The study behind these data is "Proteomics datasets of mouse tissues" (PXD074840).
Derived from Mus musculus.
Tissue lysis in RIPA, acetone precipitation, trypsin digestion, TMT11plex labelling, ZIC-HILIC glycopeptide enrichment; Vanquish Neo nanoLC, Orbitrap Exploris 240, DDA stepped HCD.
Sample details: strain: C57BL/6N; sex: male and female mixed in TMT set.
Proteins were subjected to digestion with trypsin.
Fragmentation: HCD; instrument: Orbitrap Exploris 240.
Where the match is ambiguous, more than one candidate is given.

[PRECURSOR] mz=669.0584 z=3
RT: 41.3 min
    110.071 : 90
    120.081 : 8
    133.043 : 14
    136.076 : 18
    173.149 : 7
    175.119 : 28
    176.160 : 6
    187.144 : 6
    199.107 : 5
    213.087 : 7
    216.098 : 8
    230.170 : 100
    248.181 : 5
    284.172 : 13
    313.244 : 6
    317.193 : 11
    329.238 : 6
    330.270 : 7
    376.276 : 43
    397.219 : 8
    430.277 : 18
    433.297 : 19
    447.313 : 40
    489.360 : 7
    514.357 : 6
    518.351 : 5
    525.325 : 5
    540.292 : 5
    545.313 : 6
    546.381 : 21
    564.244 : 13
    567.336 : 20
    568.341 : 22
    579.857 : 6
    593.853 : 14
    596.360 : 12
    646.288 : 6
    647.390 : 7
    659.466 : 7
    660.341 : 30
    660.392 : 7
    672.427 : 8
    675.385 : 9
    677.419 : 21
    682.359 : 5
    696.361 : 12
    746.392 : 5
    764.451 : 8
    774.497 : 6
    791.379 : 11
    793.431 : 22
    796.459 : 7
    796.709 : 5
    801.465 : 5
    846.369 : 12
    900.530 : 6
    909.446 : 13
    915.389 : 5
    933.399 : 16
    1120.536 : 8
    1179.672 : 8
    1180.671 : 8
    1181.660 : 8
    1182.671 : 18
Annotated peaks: 376.28 = y(1); 447.31 = y(2); 546.38 = y(3); 659.47 = y(4); 774.50 = y(5); 216.10 = b(3); 672.43 = b(5); 900.53 = b(7); 230.17 = whole tag
Proposed peptides:
* SAGVK[TMT6plex]VETTEDLVAK[TMT6plex] (prob. 99%)
Chemical formula: C82[13C]8H155N19[15N]2O29; Monoisotopic mass: 2004.1509 Da; Matched intensity: 26%; Protein match: Electron transfer flavoprotein subunit beta (Etfb, Q9DCW4); Position in protein: 234-248; Species: Mus musculus; Stretches of unproven order: S1-G3, V4-K5, V6-E7, T8-E10